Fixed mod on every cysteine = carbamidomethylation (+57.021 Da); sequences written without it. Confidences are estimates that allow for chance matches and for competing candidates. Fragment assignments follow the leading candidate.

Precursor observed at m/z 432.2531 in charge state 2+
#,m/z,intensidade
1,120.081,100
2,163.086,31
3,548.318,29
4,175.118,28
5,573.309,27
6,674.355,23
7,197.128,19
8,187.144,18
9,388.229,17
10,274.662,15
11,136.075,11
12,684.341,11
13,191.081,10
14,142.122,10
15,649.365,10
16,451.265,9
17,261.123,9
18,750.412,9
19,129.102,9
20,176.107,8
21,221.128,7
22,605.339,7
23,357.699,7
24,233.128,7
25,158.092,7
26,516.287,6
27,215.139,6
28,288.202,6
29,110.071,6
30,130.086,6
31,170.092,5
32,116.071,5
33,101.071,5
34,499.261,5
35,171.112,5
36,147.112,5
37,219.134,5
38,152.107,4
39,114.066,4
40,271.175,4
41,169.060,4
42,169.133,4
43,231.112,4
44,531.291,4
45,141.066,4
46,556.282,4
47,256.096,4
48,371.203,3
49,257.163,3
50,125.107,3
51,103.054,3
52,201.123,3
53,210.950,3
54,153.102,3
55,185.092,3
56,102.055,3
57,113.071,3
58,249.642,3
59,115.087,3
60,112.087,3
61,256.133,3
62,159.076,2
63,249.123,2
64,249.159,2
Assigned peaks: [(175.12, "y(1)"), (288.20, "y(2)"), (451.27, "y(3)"), (548.32, "y(4)"), (274.66, "y(4)(2+)"), (649.37, "y(5)"), (750.41, "y(6)"), (215.14, "b(2)"), (158.09, "y(1)-NH3"), (271.18, "y(2)-NH3"), (531.29, "y(4)-NH3"), (197.13, "b(2)-H2O"), (187.14, "a(2)"), (112.09, "immonium R-NH3"), (136.08, "immonium Y")]
First choice: LTTPYIR
ID confidence: 99%
PTMs: none
Formula: C40H66N10O11
Calculated mass: 862.4913 Da
Precursor error: +0.5 ppm
Matched intensity: 30%
Bond coverage: 6 of 6
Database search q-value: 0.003
Neutral mass: 862.492 Da
Order not shown by the fragments: none

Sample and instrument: Sample from Rattus norvegicus. Conditions of this sample: method: nanoLC-MS/MS, data-dependent acquisition, label-free. The digesting enzyme was trypsin.